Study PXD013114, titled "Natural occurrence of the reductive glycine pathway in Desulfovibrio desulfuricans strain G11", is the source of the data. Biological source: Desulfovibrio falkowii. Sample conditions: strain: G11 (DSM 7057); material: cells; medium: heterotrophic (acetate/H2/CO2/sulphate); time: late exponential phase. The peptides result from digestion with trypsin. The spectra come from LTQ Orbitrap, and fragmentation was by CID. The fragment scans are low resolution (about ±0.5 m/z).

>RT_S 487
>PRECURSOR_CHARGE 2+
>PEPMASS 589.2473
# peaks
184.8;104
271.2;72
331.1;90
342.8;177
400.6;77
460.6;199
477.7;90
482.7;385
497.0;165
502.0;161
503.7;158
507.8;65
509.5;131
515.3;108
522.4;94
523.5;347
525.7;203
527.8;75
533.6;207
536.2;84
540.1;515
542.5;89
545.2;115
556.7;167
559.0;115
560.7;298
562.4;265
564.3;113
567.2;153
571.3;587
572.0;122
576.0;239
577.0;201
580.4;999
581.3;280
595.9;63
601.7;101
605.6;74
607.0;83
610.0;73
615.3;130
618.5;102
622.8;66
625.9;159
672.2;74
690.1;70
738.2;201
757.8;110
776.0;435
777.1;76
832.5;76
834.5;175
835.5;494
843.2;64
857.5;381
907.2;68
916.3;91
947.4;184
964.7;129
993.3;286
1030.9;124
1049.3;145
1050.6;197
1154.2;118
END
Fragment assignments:
515.3: y4
776.0: y6
907.2: y7
482.7: y8^2
540.1: y9^2
271.2: b3
857.5: b8
672.2: y5-17
947.4: y8-17
580.4: precursor-18^2
777.1: y6 13C
ID: VNGMSC(pam)GHC(pam)K
Certainty: very high, 99%
Close rivals: n/a
Calculated monoisotopic mass: 1176.4838 Da | Share of listed intensity explained: 28% | From protein: HMA domain-containing protein (Defa_03180, A0ABQ0E557) | Observed mass: 1176.480 Da | Order taken from the database: S5-C6, G7-H8, C9-K10